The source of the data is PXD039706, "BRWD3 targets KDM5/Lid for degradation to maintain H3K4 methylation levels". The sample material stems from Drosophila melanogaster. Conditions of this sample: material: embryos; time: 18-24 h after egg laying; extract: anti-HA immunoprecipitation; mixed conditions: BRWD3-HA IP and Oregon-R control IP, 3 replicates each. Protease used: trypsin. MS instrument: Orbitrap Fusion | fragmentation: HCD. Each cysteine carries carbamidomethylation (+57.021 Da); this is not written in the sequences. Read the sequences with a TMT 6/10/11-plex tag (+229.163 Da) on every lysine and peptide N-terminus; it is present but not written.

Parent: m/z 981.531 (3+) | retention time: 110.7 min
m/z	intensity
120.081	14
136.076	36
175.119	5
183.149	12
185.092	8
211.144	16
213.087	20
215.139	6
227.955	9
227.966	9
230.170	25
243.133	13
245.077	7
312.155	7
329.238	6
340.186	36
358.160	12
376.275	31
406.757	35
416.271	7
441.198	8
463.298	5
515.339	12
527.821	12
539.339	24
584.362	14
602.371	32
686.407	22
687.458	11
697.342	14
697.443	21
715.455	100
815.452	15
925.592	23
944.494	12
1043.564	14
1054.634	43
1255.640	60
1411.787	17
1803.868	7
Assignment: VSVSLPIELEDYIPDVEEFYK (prob. 0.99)
Modified residues: only the fixed ones; Formula: C132[13C]8H214N24[15N]2O42; Calculated monoisotopic mass: 2941.5618 Da; Matched intensity: 89%; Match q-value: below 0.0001; Organism: Drosophila melanogaster; Precursor neutral mass: 2941.571 Da
Fragment matches: b_5 (715.455), y_8 (1255.640), b_8 (1054.634), Y immonium (136.076), int(PIE) (340.186), b_4 (602.371), y_1 (376.275), cleaved tag (230.170), y_2 (539.339), b_7 (925.592), y_3 (686.407), b_5-H2O (697.443), int(PD) (213.087), b_11 (1411.787), int(LP) (211.144), y_4 (815.452), F immonium (120.081), int(PIELED) (697.342), b_4-H2O (584.362), y_6 (1043.564), int(IE) (243.133), int(LED) (358.160), y_5 (944.494), int(LP-CO) (183.149), b_3 (515.339), a_5 (687.458), int(PDVE) (441.198), int(PD-CO) (185.092), b_2 (416.271), int(ED) (245.077), int(PDV) (312.155), int(IE-CO) (215.139), b_1 (329.238)